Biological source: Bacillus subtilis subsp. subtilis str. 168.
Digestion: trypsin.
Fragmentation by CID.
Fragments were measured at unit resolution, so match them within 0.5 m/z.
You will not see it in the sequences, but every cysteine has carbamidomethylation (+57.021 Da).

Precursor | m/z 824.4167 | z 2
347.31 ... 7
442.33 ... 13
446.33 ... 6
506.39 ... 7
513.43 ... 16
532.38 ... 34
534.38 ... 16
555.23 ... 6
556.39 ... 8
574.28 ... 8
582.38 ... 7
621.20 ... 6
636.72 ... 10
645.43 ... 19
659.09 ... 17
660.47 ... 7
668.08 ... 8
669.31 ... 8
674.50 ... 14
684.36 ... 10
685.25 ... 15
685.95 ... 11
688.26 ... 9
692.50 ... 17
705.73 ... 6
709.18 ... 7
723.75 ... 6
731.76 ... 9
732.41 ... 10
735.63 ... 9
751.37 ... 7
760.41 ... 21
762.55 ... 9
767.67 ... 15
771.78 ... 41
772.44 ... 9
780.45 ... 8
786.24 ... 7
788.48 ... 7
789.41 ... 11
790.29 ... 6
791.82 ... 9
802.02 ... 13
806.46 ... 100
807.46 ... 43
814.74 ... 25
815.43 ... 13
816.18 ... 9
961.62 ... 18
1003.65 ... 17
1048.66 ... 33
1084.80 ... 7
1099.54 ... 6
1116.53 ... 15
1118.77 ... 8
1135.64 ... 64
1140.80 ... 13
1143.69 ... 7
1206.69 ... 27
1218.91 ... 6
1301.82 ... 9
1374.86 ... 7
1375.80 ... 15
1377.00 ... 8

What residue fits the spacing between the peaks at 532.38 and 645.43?
Measured gap 113.05 versus residue mass 113.08: a match to leucine or isoleucine (L/I).

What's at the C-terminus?
Lysine, K.

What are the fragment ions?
{"347.31": "y3", "442.33": "b4", "513.43": "b5", "532.38": "y5", "582.38": "b6-H2O", "645.43": "y6", "659.09": "y13-H2O²⁺", "668.08": "y13²⁺", "669.31": "b7-H2O", "732.41": "y14²⁺", "760.41": "y7", "815.43": "p-H2O²⁺", "961.62": "y9", "1003.65": "b10", "1048.66": "y10", "1099.54": "b11-NH3", "1116.53": "b11", "1118.77": "y11-NH3", "1135.64": "y11", "1206.69": "y12", "1301.82": "b13"}

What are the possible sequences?
1) LAEQASSSNDIGQSLK	0.99